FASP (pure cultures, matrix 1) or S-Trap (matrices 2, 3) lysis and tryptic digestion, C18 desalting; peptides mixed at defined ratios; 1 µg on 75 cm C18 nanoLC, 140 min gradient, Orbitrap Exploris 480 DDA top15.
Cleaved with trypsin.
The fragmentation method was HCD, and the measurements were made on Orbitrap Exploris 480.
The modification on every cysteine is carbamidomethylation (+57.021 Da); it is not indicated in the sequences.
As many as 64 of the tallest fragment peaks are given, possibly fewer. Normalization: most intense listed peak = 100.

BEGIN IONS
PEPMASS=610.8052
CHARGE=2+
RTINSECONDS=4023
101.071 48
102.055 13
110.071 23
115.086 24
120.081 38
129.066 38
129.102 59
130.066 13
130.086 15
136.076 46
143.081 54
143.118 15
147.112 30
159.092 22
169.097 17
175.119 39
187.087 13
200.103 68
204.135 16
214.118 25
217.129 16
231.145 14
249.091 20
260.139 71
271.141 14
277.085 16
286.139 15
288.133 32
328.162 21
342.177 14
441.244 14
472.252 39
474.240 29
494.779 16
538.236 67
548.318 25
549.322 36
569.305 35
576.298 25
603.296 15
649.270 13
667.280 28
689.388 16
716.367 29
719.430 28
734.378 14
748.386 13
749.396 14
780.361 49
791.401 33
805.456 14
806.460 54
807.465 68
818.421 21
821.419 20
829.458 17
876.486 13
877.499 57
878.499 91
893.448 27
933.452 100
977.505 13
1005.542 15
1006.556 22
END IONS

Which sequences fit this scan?
AGAQLLEPM(+15.99)M(+15.99)K (confidence 0.99)

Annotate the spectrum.
101.071: a2+ | 102.055: imm. E | 129.066: b2+ | 129.102: y1-H2O+ | 130.086: y1-NH3+ | 147.112: y1+ | 200.103: b3+ | 328.162: b4+ | 441.244: b5+ | 474.240: y4-CH4SO+ | 538.236: y4+ | 649.270: y5-H2O+ | 667.280: y5+ | 716.367: y6-CH4SO+ | 780.361: y6+ | 893.448: y7+
Another precursor seems to contribute: AAAQASGLPLYR/2 at m/z 609.34, with 143.081: b2+ | 175.119: y1+ | 214.118: b3+ | 342.177: b4+ | 548.318: y4+ | 805.456: y7+